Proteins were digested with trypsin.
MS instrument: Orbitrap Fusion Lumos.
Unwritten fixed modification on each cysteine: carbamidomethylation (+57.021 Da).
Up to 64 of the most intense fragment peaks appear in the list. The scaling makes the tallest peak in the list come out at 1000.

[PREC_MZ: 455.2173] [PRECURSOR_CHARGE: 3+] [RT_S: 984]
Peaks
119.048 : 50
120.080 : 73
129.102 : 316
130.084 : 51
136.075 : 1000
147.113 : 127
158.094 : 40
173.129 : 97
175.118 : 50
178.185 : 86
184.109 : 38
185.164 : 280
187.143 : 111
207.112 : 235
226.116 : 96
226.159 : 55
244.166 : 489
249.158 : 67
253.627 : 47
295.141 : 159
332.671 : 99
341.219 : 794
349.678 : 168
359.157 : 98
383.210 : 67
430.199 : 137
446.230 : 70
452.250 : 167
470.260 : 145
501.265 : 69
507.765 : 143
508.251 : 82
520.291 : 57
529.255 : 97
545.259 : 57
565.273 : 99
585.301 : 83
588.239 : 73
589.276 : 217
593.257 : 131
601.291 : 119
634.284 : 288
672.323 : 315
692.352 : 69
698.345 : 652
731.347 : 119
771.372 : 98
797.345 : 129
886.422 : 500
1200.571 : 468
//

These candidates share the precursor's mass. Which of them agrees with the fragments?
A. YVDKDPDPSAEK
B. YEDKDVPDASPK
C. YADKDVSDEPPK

(C)

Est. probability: 99%
Ion assignments:
m/z 129.102: y1-18
m/z 130.084: y1-17
m/z 136.075: immonium Y
m/z 147.113: y1
m/z 207.112: a2
m/z 244.166: y2
m/z 341.219: y3
m/z 359.157: int. DKD
m/z 452.250: y4-18
m/z 470.260: y4
m/z 507.765: y9^2
m/z 565.273: y10^2
m/z 593.257: b5
m/z 672.323: y6
m/z 886.422: y8
m/z 1200.571: y11